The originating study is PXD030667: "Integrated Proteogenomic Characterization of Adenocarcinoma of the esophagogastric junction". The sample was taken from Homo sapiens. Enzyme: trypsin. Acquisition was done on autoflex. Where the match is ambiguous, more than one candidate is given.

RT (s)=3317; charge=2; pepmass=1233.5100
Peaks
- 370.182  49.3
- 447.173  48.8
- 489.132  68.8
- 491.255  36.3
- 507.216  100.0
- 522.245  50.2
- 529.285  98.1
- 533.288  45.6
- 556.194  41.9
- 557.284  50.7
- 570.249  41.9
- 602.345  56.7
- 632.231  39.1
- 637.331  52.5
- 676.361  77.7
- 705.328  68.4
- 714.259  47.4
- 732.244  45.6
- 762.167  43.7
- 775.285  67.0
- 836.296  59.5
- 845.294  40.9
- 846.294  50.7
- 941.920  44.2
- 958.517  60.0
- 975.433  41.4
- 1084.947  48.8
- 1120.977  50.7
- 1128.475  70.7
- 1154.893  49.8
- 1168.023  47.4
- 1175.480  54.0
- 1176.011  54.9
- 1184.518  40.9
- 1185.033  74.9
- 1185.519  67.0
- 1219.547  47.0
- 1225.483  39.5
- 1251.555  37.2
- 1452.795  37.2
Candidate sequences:
1) EELDEDDIISDPDS[Phospho]HFPAWR: 0.35
2) EELDEDDIIS[Phospho]DPDSHFPAWR: 0.25
These differ only in where the modification sits.
Measured neutral mass: 2465.005 Da
What each peak is under the best match:
| m/z | ion |
|---|---|
| 529.29 | y4 |
| 676.36 | y5 |
| 705.33 | y12-H3PO4^2 |
| 846.29 | b7 |
| 1175.48 | y9-NH3 |
| 1184.52 | prec-H3PO4^2 |